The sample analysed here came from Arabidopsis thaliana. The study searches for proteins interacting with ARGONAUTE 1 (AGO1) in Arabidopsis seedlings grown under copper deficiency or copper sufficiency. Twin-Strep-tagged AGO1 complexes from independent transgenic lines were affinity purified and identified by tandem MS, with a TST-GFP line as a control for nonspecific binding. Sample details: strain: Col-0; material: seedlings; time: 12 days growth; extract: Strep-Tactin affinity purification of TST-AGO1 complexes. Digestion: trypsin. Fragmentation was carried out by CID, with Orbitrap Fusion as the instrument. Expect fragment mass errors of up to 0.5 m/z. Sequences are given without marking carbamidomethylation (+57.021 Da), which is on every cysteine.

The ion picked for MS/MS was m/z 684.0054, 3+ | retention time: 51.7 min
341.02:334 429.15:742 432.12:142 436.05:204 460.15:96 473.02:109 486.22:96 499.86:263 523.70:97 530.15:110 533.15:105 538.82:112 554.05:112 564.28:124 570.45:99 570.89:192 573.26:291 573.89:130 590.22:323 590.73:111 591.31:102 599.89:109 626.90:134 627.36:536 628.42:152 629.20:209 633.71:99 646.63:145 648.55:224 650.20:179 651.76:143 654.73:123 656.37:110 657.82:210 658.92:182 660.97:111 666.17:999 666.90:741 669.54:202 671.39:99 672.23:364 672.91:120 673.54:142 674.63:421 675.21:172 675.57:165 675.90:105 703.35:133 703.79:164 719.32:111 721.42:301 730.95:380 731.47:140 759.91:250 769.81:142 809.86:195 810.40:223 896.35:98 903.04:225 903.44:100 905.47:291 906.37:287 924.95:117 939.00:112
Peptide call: VQRETAAELFGEEGTWAR
Est. probability: 0.90
Modified residues: none | Molecular formula: C89H136N26O30 | Calculated monoisotopic mass: 2048.9916 Da | Precursor mass error: +1.4 ppm | Bond coverage: 6 of 17 | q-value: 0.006
Identified fragments: [(432.12, "y3"), (499.86, "b9^2+"), (533.15, "y4"), (573.26, "b10^2+ or y5-17"), (590.22, "y5"), (666.17, "b12^2+"), (719.32, "y6"), (730.95, "b13^2+"), (809.86, "b15^2+"), (903.04, "b16^2+ or y16-18^2+"), (905.47, "y8")]